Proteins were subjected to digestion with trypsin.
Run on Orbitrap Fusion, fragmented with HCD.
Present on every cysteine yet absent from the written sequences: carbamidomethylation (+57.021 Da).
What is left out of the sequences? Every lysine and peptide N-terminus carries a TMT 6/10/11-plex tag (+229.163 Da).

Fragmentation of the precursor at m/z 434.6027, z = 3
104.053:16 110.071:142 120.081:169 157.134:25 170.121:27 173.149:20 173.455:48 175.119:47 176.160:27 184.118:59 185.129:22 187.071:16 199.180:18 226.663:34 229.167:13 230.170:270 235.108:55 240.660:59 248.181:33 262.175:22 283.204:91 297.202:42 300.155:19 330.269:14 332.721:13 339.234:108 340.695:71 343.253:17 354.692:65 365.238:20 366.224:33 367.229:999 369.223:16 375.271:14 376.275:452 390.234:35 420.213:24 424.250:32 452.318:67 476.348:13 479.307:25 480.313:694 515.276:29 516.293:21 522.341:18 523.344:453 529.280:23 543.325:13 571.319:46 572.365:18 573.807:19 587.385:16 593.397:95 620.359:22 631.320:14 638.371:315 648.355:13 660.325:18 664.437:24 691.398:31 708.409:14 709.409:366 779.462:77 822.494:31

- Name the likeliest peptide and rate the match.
  #1 HILAN(deam)FK [high]

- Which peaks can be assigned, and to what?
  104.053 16 ?
110.071 142 Imm-H
120.081 169 Imm-F
157.134 25 int(LA-CO)
170.121 27 ?
173.149 20 ?
173.455 48 ?
175.119 47 ?
176.160 27 ?
184.118 59 b1 2+
185.129 22 int(LA)
187.071 16 int(AN(deam))
199.180 18 ?
226.663 34 ?
229.167 13 ?
230.170 270 cleaved tag
235.108 55 ?
240.660 59 b2 2+
248.181 33 ?
262.175 22 y2 2+
283.204 91 ?
297.202 42 b3 2+
300.155 19 int(LAN(deam))
330.269 14 ?
332.721 13 b4 2+
339.234 108 a1
340.695 71 ?
343.253 17 ?
354.692 65 ?
365.238 20 ?
366.224 33 ?
367.229 999 b1
369.223 16 ?
375.271 14 ?
376.275 452 y1
390.234 35 b5 2+
420.213 24 ?
424.250 32 ?
452.318 67 a2
476.348 13 ?
479.307 25 ?
480.313 694 b2
515.276 29 ?
516.293 21 ?
522.341 18 ?
523.344 453 y2
529.280 23 ?
543.325 13 ?
571.319 46 ?
572.365 18 ?
573.807 19 ?
587.385 16 ?
593.397 95 b3
620.359 22 y3-H2O
631.320 14 ?
638.371 315 y3
648.355 13 ?
660.325 18 ?
664.437 24 b4
691.398 31 y4-H2O
708.409 14 ?
709.409 366 y4
779.462 77 b5
822.494 31 y5

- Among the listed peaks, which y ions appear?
  y1, y2, y3, y4 and y5.

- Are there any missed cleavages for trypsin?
  It has none.